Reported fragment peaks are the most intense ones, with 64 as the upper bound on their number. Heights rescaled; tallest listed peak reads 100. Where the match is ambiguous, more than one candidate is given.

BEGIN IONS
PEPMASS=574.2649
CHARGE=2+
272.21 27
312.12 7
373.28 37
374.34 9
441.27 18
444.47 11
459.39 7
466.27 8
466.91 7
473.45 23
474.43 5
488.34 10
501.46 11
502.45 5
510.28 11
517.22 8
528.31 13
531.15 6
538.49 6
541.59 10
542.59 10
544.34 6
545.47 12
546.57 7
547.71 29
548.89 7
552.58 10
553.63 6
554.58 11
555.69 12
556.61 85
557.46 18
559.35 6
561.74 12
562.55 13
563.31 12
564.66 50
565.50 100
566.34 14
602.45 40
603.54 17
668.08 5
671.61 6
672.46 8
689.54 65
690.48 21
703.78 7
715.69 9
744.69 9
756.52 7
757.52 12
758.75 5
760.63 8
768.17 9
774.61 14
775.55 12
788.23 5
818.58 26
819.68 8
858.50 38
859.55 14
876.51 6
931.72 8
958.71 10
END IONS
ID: ESLESNDTPR
Conf.: 99%
Intensity explained: 47% | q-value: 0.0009 | Stretches of unproven order: E1-S2, P9-R10
Fragment assignments:
y2: 272.21
y3: 373.28
y3 isotope: 374.34
b4-H2O: 441.27
b4: 459.39
y4: 488.34
b5-H2O: 528.31
p-H2O++: 565.50
y5: 602.45
y5 isotope: 603.54
y6-H2O: 671.61
y6-NH3: 672.46
y6: 689.54
y6 isotope: 690.48
b7-H2O: 757.52
y7: 818.58
y7 isotope: 819.68
b8-H2O: 858.50
b8-H2O isotope: 859.55
b8: 876.51
y8: 931.72

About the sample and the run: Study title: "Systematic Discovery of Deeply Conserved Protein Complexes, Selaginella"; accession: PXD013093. This one is from Selaginella moellendorffii. The sample: run type: fraction series; material: green tissue; extract: native protein extract, size exclusion chromatography; fraction: SEC fraction 12. Peptides were produced with trypsin as the protease. Run on Orbitrap Fusion Lumos. The fragment scans are low resolution (about ±0.5 m/z).